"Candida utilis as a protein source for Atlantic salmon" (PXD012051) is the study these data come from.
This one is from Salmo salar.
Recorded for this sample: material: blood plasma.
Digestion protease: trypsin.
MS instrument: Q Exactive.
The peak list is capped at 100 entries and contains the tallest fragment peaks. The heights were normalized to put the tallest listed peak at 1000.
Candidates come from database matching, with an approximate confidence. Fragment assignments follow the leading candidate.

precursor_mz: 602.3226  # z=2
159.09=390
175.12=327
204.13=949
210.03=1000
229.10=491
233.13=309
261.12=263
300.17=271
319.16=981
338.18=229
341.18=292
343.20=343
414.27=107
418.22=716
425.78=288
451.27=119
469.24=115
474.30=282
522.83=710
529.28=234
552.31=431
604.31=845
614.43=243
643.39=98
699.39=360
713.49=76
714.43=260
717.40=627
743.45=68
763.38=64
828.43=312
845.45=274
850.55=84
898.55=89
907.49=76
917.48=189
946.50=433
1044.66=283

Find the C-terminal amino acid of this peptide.
The residue is lysine (K).

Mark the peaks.
159.09 -> imm W, 204.13 -> y2, 300.17 -> internal LW, 319.16 -> y3, 341.18 -> b4-H2O, 343.20 -> internal LTQ, 469.24 -> b5-H2O, 529.28 -> internal TQLW, 604.31 -> y5, 717.40 -> y6, 828.43 -> y7-NH3, 845.45 -> y7, 946.50 -> y8

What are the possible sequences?
SGLTQLWVN[+0.9840]GK (prob. 0.99)

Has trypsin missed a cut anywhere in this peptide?
Missed cleavages: none.

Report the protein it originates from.
Pentraxin family member (LOC100136583, P79905), residues 127 to 137 (not unique: other genes encoding it, 1).

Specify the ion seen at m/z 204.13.
m/z 204.13 is assigned as y2, that is, the last 2 residues (GK), charge 1+.

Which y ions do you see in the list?
y2, y3, y5, y6, y7 and y8.